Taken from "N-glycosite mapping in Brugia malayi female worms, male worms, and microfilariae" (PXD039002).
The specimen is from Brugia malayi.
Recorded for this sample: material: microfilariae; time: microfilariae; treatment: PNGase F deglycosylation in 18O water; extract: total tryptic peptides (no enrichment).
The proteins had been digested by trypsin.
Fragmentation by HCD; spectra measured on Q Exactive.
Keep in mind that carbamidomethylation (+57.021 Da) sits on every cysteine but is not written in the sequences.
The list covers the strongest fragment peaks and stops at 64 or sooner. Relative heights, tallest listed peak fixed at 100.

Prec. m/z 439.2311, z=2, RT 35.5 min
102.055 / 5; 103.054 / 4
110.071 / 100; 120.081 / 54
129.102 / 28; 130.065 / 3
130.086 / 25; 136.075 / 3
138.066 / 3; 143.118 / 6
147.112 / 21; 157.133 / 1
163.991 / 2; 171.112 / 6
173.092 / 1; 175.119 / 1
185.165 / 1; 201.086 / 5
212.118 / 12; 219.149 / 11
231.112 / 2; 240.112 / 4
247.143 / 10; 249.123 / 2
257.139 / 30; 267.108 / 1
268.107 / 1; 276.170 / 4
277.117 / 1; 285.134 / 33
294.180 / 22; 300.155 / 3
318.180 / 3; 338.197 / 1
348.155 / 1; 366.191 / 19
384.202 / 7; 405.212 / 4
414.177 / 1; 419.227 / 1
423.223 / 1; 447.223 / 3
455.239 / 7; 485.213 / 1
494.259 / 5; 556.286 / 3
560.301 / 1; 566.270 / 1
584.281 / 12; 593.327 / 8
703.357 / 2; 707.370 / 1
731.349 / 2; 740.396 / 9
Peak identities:
mz,ion
147.112,y1
294.180,y2
423.223,y3
494.259,y4
593.327,y5
740.396,y6
285.134,b2
384.202,b3
455.239,b4
584.281,b5
731.349,b6
129.102,y1-H2O
130.086,y1-NH3
276.170,y2-H2O
405.212,y3-H2O
366.191,b3-H2O
566.270,b5-H2O
257.139,a2
556.286,a5
703.357,a6
143.118,int. VA-CO
171.112,int. VA
173.092,int. AE-CO
201.086,int. AE
219.149,int. FV-CO
247.143,int. FV
249.123,int. EF-CO
277.117,int. EF
300.155,int. VAE
318.180,int. FVA
348.155,int. AEF
447.223,int. FVAE
102.055,imm. E
110.071,imm. H
120.081,imm. F
Best hit: HFVAEFK
Confidence: confident
Theoretical neutral mass: 876.4494 Da
Share of listed intensity explained: 91%
Bond coverage: 6 of 6
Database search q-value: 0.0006
Neutral mass: 876.448 Da
Peptide ends: one end was not made by the enzyme
Residues the ladder does not order: none